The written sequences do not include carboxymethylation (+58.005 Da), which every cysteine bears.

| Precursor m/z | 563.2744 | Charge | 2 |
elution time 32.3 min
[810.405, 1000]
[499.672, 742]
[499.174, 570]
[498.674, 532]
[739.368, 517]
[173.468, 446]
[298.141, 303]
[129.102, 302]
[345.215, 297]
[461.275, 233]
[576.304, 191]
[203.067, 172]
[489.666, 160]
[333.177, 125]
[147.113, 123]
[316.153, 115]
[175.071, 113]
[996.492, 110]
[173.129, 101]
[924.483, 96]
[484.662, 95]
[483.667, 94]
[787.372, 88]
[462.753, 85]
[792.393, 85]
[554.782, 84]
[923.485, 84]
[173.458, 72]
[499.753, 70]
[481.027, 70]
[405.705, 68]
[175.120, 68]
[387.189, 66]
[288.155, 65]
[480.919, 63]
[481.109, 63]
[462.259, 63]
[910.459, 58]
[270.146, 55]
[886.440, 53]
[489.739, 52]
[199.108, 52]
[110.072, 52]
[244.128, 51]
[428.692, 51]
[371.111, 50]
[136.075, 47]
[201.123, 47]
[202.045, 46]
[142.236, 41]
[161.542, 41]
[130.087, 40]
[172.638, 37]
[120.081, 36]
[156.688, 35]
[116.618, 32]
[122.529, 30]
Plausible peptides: {"DSIAYDKGEK": "99%"}
Modifications: none; Molecular formula: C48H76N12O19; Monoisotopic mass: 1124.5350 Da; Precursor error: -0.6 ppm; Intensity explained: 44%; Bonds covered: 7 of 9; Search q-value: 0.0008; Protein match: Alpha-adducin (ADD1, P35611); Species: Homo sapiens; Specificity: one end was not made by the enzyme; Order taken from the database: D1-S2, G8-E9
Fragment annotation:
mz,ion
129.102,y(1)-H2O
130.087,y(1)-NH3
136.075,immonium Y
147.113,y(1)
175.071,a(2)
203.067,b(2)
288.155,a(3)
298.141,b(3)-H2O
316.153,b(3)
333.177,y(3)
387.189,b(4)
405.705,y(7) 2+
461.275,y(4)
576.304,y(5)
739.368,y(6)
792.393,y(7)-H2O
810.405,y(7)
923.485,y(8)
924.483,y(8) isotope

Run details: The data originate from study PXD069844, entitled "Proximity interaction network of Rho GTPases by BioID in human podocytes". The sample derives from Homo sapiens. Sample conditions: material: immortalized podocytes, streptavidin pulldown; treatment: BioID bait Cdc42; genotype: wild type. Digestion protease: trypsin. The experiment used Orbitrap Fusion as its mass spectrometer.